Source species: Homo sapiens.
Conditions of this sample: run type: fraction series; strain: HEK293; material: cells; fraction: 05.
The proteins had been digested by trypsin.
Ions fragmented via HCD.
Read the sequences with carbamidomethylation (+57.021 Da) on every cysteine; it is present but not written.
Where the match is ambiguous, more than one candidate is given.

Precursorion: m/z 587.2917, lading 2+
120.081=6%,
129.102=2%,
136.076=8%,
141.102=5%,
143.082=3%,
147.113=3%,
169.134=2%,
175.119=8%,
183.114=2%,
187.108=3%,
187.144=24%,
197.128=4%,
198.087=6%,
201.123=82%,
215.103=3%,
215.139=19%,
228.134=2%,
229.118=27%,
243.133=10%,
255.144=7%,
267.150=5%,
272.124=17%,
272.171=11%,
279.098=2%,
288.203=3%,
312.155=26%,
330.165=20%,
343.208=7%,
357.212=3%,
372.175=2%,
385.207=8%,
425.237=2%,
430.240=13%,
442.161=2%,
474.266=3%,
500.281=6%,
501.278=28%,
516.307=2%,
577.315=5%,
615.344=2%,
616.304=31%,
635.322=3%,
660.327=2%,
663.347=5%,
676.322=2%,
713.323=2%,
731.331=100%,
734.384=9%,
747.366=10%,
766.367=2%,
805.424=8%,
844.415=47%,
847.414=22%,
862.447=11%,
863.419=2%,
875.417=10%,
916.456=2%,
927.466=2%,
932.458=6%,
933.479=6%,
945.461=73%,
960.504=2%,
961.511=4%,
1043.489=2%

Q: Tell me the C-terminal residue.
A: R (arginine).

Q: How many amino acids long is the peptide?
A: The peptide has 11 residues.

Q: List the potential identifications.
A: N(deam)ITLDDASAPR
Probability: 99%

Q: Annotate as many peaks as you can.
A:
175.119: y1
272.171: y2
343.208: y3
430.240: y4
501.278: y5
616.304: y6
731.331: y7
844.415: y8
945.461: y9
229.118: b2
330.165: b3
255.144: y2-NH3
713.323: y7-H2O
312.155: b3-H2O
425.237: b4-H2O
201.123: a2
187.144: internal-IT-CO
197.128: internal-IT-H2O
215.139: internal-IT

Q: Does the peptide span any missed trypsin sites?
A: None present.